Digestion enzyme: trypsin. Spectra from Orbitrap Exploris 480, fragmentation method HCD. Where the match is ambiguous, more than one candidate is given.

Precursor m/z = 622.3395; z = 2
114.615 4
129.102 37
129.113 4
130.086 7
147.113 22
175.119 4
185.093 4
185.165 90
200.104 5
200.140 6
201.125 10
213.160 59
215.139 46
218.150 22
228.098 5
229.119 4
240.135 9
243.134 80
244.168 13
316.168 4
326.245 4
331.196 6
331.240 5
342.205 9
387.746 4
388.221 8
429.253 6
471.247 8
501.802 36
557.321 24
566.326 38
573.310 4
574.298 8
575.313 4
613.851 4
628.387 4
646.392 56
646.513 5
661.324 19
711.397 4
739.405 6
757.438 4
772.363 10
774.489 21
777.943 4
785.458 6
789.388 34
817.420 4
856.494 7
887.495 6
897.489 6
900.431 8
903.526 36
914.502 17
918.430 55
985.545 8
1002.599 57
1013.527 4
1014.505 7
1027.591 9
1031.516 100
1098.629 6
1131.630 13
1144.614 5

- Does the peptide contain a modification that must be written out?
  No modifications to list.

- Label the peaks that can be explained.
  147.113 y1; 244.168 y2; 331.196 y3; 388.221 y4; 574.298 y5; 661.324 y6; 789.388 y7; 918.430 y8; 1031.516 y9; 1144.614 y10; 213.160 b2; 326.245 b3; 129.102 y1-H2O; 130.086 y1-NH3; 772.363 y7-NH3; 900.431 y8-H2O; 1014.505 y9-NH3; 566.326 b5-NH3; 185.165 a2; 185.093 int SP; 215.139 int IE-CO; 243.134 int IE

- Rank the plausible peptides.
  1) VIIEQSWGSPK, confident

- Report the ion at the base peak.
  m/z 1031.516: y9, the last 9 residues (IEQSWGSPK), charge 1+.